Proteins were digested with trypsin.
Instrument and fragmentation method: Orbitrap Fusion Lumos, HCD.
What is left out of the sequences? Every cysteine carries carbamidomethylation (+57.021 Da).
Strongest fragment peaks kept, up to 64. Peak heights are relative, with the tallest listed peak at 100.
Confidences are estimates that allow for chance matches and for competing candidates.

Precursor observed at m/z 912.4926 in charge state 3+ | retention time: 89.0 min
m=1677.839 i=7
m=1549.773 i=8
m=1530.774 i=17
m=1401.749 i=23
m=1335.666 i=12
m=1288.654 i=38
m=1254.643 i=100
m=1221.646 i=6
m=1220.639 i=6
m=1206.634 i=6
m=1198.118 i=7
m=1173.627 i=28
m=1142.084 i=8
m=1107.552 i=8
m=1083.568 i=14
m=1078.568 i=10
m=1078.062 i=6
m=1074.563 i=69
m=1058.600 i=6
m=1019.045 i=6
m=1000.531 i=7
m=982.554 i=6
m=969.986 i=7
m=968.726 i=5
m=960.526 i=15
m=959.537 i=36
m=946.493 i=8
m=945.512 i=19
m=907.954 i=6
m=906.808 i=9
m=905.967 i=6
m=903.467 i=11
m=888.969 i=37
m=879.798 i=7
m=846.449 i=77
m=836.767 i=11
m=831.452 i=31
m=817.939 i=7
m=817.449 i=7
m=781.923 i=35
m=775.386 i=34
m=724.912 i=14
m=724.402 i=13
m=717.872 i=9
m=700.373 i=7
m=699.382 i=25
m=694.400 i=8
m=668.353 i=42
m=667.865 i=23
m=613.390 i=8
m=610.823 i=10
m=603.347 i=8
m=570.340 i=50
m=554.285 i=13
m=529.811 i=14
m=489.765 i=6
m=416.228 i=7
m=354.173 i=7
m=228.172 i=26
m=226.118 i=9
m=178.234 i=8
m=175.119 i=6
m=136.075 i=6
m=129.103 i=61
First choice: VKPQQLVQHFEIDVDIFEPQGIR - 0.99
PTMs: none
Formula: C125H195N33O36
Calculated monoisotopic mass: 2734.4442 Da
Error: +4.3 ppm
Intensity explained: 67%
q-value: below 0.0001
Neutral mass: 2734.456 Da
Stretches of unproven order: V1-K2, P3-Q4, L6-Q8, P19-I22
Annotation:
y1 175.119
y5 570.340
y6 699.382
y7 846.449
y8 959.537
y9 1074.563
y10 1173.627
y11 1288.654
y12 1401.749
y13 1530.774
y14 1677.839
y15^2 907.954
y18^2 1078.062
y19^2 1142.084
y21^2 1254.643
y21^3 836.767
b2 228.172
b9 1058.600
b9^2 529.811
b10^2 603.347
b11^2 667.865
b12^2 724.402
b13^2 781.923
b14^2 831.452
b15^2 888.969
b16^2 945.512
b17^2 1019.045
b18^2 1083.568
parent-NH3^3 906.808
int PQ 226.118
y18^2+i 1078.568